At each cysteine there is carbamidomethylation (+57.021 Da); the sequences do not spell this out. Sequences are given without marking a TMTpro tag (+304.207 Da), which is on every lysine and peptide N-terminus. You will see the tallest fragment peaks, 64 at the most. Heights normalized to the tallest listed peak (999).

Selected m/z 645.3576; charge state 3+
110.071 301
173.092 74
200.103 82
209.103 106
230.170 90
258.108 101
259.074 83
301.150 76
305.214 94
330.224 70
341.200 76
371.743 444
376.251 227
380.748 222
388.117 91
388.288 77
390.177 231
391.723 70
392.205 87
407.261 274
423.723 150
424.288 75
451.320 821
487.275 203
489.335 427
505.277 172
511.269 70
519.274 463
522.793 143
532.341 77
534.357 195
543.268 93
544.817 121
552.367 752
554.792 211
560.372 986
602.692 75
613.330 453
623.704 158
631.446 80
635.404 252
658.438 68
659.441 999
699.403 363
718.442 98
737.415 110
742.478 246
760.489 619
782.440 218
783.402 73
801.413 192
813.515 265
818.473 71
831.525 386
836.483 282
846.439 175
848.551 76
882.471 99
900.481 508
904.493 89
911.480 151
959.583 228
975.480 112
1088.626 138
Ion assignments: y1 +K 451.320, y2 +T 552.367, y3 +M[Oxidation] 699.403, y4 +M[Oxidation] 846.439, y4++ 423.723, y5 +E 975.480, b1 +A 376.251, b2 +I 489.335, b3 +A 560.372, b4 +V 659.441, b5 +T 760.489, b6 +A 831.525, b7 +Q 959.583, b8 +E 1088.626, y2-H2O 534.357, y3-CH4SO 635.404, y3-H2O++ 341.200, y4-CH4SO 782.440, y4-CH4SO++ 391.723, y5-CH4SO 911.480, y6-H2O++ 543.268, b5-H2O 742.478, b6-H2O 813.515, a4 631.446, int(TA) 173.092, int(AQ) 200.103, int(QE) 258.108, int(TAQ) 301.150, whole tag 305.214
Best candidate: AIAVTAQEM[Oxidation]M[Oxidation]TK
Estimated confidence: secure, 99%
Elemental formula: C70[13C]14H146N16[15N]4O26S2; Bonds covered: 11 of 11; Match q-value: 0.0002; Species: Homo sapiens; Stretches of unproven order: none

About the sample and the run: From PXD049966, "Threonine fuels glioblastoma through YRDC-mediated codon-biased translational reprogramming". The biological material was derived from Homo sapiens. Protein cleavage by trypsin. Setup: Orbitrap Fusion Lumos, HCD.